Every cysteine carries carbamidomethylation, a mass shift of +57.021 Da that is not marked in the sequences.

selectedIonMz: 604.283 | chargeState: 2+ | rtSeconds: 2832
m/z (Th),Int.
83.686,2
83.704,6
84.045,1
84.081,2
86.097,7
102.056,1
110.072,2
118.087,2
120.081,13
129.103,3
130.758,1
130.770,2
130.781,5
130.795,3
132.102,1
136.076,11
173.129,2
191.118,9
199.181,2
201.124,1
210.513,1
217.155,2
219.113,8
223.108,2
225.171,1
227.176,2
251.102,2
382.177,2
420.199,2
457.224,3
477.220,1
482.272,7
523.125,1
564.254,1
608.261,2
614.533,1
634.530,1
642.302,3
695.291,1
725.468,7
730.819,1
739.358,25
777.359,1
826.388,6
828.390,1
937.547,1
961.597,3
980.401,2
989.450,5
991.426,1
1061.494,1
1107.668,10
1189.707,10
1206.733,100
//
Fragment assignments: 132.102: y(1); 457.224: y(4); 642.302: y(7); 739.358: y(8); 826.388: y(9); 989.450: y(10); 219.113: b(2); 382.177: b(3); 191.118: a(2); 420.199: int. PGGAH; 477.220: int. PGGAHG; 86.097: Imm-L/I; 110.072: Imm-H; 120.081: Imm-F; 136.076: Imm-Y
Peptide: FAYSPGGAHGML (confidence 0.99)
PTMs: none | Elemental formula: C55H78N14O15S | Theoretical neutral mass: 1206.5492 Da | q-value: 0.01 | Observed mass: 1206.551 Da | Order not shown by the fragments: F1-A2, G6-A8, H9-M11

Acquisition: Biological source: Homo sapiens. Enzyme: none (no digestion step). Measured on Q Exactive HF.